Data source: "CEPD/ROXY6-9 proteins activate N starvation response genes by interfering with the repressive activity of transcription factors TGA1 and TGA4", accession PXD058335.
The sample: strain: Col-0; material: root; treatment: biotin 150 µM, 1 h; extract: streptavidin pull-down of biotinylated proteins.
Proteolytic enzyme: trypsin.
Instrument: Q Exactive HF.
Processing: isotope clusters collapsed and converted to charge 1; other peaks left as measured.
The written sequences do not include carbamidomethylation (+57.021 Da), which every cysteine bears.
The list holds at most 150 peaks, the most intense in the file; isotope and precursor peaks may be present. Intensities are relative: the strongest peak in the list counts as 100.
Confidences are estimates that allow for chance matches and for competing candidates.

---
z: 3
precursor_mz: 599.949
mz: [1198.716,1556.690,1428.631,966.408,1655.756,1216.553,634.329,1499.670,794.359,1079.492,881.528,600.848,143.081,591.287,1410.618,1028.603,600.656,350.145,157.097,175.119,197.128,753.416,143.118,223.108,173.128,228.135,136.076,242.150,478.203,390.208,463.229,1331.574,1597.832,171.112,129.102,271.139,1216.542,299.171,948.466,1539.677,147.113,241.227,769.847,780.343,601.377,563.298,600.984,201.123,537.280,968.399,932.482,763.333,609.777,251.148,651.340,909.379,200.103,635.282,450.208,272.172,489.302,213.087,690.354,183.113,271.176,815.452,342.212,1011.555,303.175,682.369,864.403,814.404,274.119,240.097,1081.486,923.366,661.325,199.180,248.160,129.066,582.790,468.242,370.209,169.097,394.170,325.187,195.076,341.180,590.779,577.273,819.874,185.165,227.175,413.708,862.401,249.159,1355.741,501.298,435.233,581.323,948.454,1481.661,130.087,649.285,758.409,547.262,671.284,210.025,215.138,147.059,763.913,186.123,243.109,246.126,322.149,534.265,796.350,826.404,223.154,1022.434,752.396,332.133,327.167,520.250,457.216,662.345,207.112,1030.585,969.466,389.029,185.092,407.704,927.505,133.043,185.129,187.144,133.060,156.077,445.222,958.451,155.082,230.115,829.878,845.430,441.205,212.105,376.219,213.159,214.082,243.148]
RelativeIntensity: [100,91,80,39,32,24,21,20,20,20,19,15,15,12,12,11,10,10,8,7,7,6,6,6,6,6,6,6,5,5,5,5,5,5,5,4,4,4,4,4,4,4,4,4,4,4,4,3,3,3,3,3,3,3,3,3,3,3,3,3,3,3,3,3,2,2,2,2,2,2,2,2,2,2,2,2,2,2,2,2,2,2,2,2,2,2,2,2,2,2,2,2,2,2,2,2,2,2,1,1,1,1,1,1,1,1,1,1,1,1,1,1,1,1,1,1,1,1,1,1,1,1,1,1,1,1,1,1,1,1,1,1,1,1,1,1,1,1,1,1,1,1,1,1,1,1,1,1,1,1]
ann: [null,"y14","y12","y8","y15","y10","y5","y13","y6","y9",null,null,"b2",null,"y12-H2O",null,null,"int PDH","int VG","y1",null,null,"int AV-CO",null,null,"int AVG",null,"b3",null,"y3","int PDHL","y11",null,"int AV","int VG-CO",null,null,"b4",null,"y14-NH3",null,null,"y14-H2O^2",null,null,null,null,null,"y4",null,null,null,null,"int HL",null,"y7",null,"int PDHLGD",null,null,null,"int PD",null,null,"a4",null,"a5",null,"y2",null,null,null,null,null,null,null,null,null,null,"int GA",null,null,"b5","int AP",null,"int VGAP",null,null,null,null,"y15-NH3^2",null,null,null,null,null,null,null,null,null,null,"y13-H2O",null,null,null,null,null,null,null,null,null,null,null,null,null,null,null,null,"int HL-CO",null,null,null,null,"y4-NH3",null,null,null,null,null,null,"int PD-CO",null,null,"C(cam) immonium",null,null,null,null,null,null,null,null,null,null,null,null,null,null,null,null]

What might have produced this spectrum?
AAVGAPDHLGDCPFSQR (confident, 99%)

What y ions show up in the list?
y1, y2, y3, y4, y5, y6, y7, y8, y9, y10, y11, y12, y13, y14 and y15.

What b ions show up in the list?
b2, b3, b4 and b5.

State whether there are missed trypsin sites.
No, none.